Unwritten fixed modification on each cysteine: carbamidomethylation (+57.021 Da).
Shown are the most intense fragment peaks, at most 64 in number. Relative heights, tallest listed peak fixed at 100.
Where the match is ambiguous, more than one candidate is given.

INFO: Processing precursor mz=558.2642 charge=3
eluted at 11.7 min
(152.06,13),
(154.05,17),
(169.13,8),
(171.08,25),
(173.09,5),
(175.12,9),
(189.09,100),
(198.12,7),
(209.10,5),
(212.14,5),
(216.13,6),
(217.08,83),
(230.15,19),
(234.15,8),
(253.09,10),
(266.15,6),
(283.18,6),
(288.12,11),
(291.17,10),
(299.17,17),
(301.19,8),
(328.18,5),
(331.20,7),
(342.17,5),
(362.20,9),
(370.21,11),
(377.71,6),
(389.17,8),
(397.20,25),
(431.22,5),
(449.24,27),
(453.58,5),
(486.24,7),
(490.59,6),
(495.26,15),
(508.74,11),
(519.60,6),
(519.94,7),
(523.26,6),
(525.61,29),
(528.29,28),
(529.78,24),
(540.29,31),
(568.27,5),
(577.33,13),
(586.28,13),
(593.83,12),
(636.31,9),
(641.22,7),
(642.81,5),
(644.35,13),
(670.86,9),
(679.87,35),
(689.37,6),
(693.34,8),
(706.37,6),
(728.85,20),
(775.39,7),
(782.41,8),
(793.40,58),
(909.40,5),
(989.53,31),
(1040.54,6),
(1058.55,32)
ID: SEATKS(+79.97)PVSEKSAGSK [99%]
Modifications: phosphorylation on S6 | Mass error: -0.5 ppm | Explained intensity: 70% | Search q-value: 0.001 | Residues whose order the peaks leave open: S1-E2, K5-S6, P7-V8, S15-K16
Fragment annotation: 189.09 is a2 | 217.08 is b2 | 793.40 is y8 | 679.87 is y14-H3PO4 2+ | 1058.55 is y11-H3PO4 | 989.53 is y10 | 525.61 is precursor-H3PO4 3+ | 449.24 is y5 | 397.20 is y8 2+ | 529.78 is y11-H3PO4 2+ | 728.85 is y14 2+ | 230.15 is TK internal | 495.26 is y10 2+ | 644.35 is y13-H3PO4 2+ | 586.28 is b6-H3PO4 | 577.33 is y6 | 593.83 is y12-H3PO4 2+ | 288.12 is b3 | 291.17 is y3 | 362.20 is y4 | 301.19 is ATK internal | 234.15 is y2 | 782.41 is b8-H3PO4 | 389.17 is b4 | 693.34 is y13 2+ | 775.39 is y8-H2O | 486.24 is y14 3+ | 283.18 is ATK-H2O internal | 216.13 is y2-H2O | 706.37 is y7 | 173.09 is y4-NH3 2+ | 212.14 is TK-H2O internal | 431.22 is y5-H2O | 342.17 is b7-H3PO4 2+ | 642.81 is y12 2+

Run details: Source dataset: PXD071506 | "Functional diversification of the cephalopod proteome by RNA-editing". The study covers Homo sapiens and Doryteuthis pealeii. Digestion of the proteins employed trypsin. Instrument used: Orbitrap Exploris 480. Fragmentation used: HCD.